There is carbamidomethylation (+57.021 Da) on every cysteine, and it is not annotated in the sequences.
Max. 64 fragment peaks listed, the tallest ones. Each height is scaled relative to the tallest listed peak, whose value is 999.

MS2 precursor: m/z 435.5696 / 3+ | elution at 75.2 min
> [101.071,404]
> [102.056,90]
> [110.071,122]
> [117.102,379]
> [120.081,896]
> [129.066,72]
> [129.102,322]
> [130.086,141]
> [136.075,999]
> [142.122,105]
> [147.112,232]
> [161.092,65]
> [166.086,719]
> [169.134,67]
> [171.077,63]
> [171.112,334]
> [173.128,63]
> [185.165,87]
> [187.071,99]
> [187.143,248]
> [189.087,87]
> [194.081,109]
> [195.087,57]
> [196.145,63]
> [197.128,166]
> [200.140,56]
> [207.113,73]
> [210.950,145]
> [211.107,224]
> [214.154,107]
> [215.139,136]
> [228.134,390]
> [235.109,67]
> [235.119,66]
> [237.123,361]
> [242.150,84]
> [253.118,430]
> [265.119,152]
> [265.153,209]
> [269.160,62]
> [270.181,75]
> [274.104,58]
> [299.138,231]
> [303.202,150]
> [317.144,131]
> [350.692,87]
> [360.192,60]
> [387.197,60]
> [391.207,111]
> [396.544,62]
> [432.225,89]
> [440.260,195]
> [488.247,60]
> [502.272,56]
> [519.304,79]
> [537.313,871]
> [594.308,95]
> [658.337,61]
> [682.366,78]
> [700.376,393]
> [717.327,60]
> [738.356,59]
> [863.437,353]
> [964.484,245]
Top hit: VQLTYYPHGVK
Reliability: high, 99%
Theoretical neutral mass: 1303.6925 Da | Precursor error: -4.2 ppm | Cleavages seen: 8 of 10 | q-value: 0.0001 | Protein: Inositol hexakisphosphate and diphosphoinositol-pentakisphosphate kinase 1 (PPIP5K1, Q6PFW1) | Protein's organism: Homo sapiens | Order not fixed by the main ion series: V1-Q2, G9-V10
Matched peaks:
> [101.071,404] <immonium Q>
> [102.056,90] <unassigned>
> [110.071,122] <immonium H>
> [117.102,379] <unassigned>
> [120.081,896] <unassigned>
> [129.066,72] <unassigned>
> [129.102,322] <y1-H2O>
> [130.086,141] <y1-NH3>
> [136.075,999] <immonium Y>
> [142.122,105] <unassigned>
> [147.112,232] <y1>
> [161.092,65] <unassigned>
> [166.086,719] <unassigned>
> [169.134,67] <unassigned>
> [171.077,63] <unassigned>
> [171.112,334] <unassigned>
> [173.128,63] <unassigned>
> [185.165,87] <unassigned>
> [187.071,99] <unassigned>
> [187.143,248] <unassigned>
> [189.087,87] <unassigned>
> [194.081,109] <unassigned>
> [195.087,57] <unassigned>
> [196.145,63] <unassigned>
> [197.128,166] <unassigned>
> [200.140,56] <a2>
> [207.113,73] <unassigned>
> [210.950,145] <unassigned>
> [211.107,224] <b2-NH3>
> [214.154,107] <unassigned>
> [215.139,136] <unassigned>
> [228.134,390] <b2>
> [235.109,67] <unassigned>
> [235.119,66] <unassigned>
> [237.123,361] <unassigned>
> [242.150,84] <unassigned>
> [253.118,430] <unassigned>
> [265.119,152] <unassigned>
> [265.153,209] <unassigned>
> [269.160,62] <y5^2>
> [270.181,75] <unassigned>
> [274.104,58] <unassigned>
> [299.138,231] <unassigned>
> [303.202,150] <y3>
> [317.144,131] <unassigned>
> [350.692,87] <y6^2>
> [360.192,60] <unassigned>
> [387.197,60] <unassigned>
> [391.207,111] <internal PHGV>
> [396.544,62] <unassigned>
> [432.225,89] <y7^2>
> [440.260,195] <y4>
> [488.247,60] <unassigned>
> [502.272,56] <unassigned>
> [519.304,79] <unassigned>
> [537.313,871] <y5>
> [594.308,95] <y10-H2O^2>
> [658.337,61] <unassigned>
> [682.366,78] <unassigned>
> [700.376,393] <y6>
> [717.327,60] <unassigned>
> [738.356,59] <unassigned>
> [863.437,353] <y7>
> [964.484,245] <y8>

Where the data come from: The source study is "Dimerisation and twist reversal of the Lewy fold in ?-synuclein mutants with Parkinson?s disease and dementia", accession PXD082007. Organism of origin: Homo sapiens. Conditions of this sample: material: brain; extract: sarkosyl-insoluble fraction; method: label-free LC-MS/MS, Q Exactive Plus. Proteolysis was carried out with trypsin. MS/MS fragmentation: HCD.